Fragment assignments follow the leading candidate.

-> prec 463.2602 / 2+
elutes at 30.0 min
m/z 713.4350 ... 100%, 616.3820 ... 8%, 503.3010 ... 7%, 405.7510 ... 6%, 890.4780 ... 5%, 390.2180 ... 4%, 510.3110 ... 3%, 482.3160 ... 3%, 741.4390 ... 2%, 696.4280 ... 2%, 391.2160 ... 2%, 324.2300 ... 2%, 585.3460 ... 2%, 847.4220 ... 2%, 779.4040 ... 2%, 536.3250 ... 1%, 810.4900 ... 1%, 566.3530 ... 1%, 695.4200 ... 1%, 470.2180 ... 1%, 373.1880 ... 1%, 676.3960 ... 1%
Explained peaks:
390.22	y3 +WGK
503.30	y4 +L
616.38	y5 +L
713.44	y6 +P
810.49	y7 +P
405.75	y7(2+)
779.40	b7
373.19	y3-NH3
324.23	int(PLL)
510.31	int(PLLW)
Match: DPPLLWGK
Confidence in the match: 0.99
PTMs: none; Chemical formula: C45H68N10O11; Calculated monoisotopic mass: 924.5069 Da; Precursor error: -1.1 ppm; Matched intensity: 85%; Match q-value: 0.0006; Residues whose order the peaks leave open: W6-G7

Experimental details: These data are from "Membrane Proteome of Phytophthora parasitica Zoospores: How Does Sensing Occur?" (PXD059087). Taxon: Phytophthora nicotianae. Experimental condition: material: zoospore cell body membrane fraction; time: zoospore stage; medium: V8 liquid medium, then 2% water agar for 7 days, zoospores released in water; extract: membrane-enriched (Mem-PER), SDS-PAGE gel band in-gel tryptic digest. Cleavage enzyme: trypsin. Acquisition was done on timsTOF Pro.